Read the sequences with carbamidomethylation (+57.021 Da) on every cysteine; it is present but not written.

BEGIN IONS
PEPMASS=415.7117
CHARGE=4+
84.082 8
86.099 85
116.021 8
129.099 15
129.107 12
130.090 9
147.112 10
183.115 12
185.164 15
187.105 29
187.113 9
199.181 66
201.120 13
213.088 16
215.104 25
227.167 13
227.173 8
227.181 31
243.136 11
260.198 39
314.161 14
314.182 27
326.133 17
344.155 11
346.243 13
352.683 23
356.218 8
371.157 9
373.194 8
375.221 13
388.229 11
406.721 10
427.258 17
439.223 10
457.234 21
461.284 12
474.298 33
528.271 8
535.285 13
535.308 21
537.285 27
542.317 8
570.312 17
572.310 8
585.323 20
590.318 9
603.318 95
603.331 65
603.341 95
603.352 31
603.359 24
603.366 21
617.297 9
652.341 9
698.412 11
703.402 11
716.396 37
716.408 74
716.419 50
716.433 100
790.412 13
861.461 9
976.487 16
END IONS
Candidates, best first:
- DVVICPDASLEDAKK [99%]
Molecular formula: C70H118N18O26S | Calculated monoisotopic mass: 1658.8185 Da | Mass error: -0.5 ppm | Share of listed intensity explained: 19% | Cleavages seen: 9 of 14 | Species: Homo sapiens | Observed mass: 1658.818 Da
Annotated peaks:
- 86.099: imm L/I
- 187.105: a2
- 537.285: y10++
- 215.104: b2
- 427.258: b4
- 976.487: y9
- 346.243: y3
- 703.402: y6
- 147.112: y1
- 590.318: y5
- 617.297: y11++
- 861.461: y8
- 572.310: y5-H2O
- 528.271: y10-H2O++
- 84.082: imm K-NH3

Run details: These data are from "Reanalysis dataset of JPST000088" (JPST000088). The sample is from Homo sapiens. Raw data were re-searched with three search engines and a combined score under target-decoy FDR control. Runs are repeated analyses of the same fibroblast line, with no experimental groups. enzyme=trypsin. Acquisition instrument: TripleTOF 5600.